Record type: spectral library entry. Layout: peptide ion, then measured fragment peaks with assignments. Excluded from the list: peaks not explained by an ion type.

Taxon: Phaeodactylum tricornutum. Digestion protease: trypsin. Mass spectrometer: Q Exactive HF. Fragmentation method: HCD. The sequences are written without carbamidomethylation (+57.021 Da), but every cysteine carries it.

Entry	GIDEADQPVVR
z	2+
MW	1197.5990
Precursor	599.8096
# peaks
	101.07; 10 (imm(Q))
	102.06; 8 (imm(E))
	143.12; 100 (a2)
	158.09; 9 (y1-17)
	171.11; 26 (b2)
	175.12; 42 (y1)
	257.16; 4 (y2-17)
	274.19; 4 (y2)
	286.14; 16 (b3)
	298.10; 5 (int DEA-18)
	315.13; 9 (int ADQ)
	316.11; 9 (int DEA)
	453.28; 3 (y4-17)
	470.31; 41 (y4)
	581.34; 12 (y5-17)
	713.39; 26 (y6)
	784.43; 28 (y7)
	913.47; 18 (y8)
	1028.50; 26 (y9)
Assignment confidence: 99%

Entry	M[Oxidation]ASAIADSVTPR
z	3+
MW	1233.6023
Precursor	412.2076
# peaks
	112.09; 7 (imm(R-17))
	155.08; 6 (b2-64)
	158.09; 16 (y1-17)
	175.12; 100 (y1)
	191.08; 8 (a2)
	219.08; 18 (b2)
	242.11; 5 (b3-64)
	255.14; 23 (y2-17)
	272.17; 32 (y2)
	288.10; 7 (b3-18)
	306.11; 6 (b3)
	359.14; 17 (b4-18)
	373.22; 46 (y3)
	377.15; 6 (b4)
	426.23; 5 (b5-64)
	472.29; 19 (y4)
	559.32; 9 (y5)
	656.34; 7 (y6-18)
	674.33; 29 (y6)
Assignment confidence: 99%

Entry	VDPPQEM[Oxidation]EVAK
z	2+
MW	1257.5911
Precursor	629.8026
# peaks
	102.06; 12 (imm(E))
	129.10; 89 (y1-18)
	130.09; 32 (y1-17)
	147.11; 69 (y1)
	187.11; 17 (a2)
	200.14; 8 (y2-18)
	201.12; 4 (y2-17)
	215.10; 18 (b2)
	218.15; 40 (y2)
	317.22; 13 (y3)
	323.17; 10 (int PPQ)
	355.16; 8 (int PQE)
	442.23; 38 (y8-64^2+)
	446.26; 5 (y4)
	452.21; 12 (int PPQE)
	465.72; 4 (y8-17^2+)
	474.23; 69 (y8^2+)
	490.76; 100 (y9-64^2+)
	522.75; 93 (y9^2+)
	529.30; 4 (y5-64)
	599.25; 10 (int PPQEM[Oxidation])
	722.34; 12 (y6)
	786.39; 12 (y7-64)
	850.39; 13 (y7)
	883.45; 39 (y8-64)
	947.45; 45 (y8)
	980.51; 17 (y9-64)
	1044.50; 13 (y9)
Assignment confidence: 99%